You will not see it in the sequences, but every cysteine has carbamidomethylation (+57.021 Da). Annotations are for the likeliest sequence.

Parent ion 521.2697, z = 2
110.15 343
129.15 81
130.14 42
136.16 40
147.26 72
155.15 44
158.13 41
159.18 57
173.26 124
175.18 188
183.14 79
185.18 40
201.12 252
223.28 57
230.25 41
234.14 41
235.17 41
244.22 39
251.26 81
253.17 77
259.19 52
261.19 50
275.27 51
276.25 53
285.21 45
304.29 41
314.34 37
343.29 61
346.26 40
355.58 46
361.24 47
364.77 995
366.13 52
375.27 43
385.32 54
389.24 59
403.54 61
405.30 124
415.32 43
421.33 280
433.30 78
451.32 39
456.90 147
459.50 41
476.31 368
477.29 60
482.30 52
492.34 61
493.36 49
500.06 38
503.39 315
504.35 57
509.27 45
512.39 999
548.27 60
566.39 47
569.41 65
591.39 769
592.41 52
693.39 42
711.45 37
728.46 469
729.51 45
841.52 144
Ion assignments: immonium H = 110.15; y1-NH3+ = 158.13; a2+ = 173.26; y1+ = 175.18; b2-H2O+ = 183.14; b2+ = 201.12; y2-NH3+ = 259.19; y2+ = 276.25; b3+ = 314.34; y6++ = 364.77; y3+ = 389.24; y7++ = 421.33; b4-H2O+ = 433.30; b4+ = 451.32; y8++ = 456.90; y4+ = 476.31; y4+ isotope = 477.29; parent-H2O++ = 512.39; b5-H2O+ = 548.27; b5+ = 566.39; y5+ = 591.39; y5+ isotope = 592.41; y6-NH3+ = 711.45; y6+ = 728.46; y6+ isotope = 729.51; y7+ = 841.52
Best match: EALHDSLTR
Estimated confidence: 99%
Formula: C43H72N14O16
Calculated mass: 1040.5251 Da
Mass error: -0.2 ppm
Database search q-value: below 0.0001

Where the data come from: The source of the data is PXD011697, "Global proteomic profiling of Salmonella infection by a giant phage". The analysed material came from Salmonella phage SPN3US. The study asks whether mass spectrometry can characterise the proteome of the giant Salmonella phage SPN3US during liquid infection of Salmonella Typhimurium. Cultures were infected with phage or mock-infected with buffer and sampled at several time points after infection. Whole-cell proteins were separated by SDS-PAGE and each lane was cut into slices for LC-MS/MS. Recorded for this sample: material: cells; medium: M9CA medium with glucose. Proteins were proteolysed with trypsin. Spectrometer: Orbitrap Fusion Lumos. MS2 resolution: low (0.5 m/z tolerance).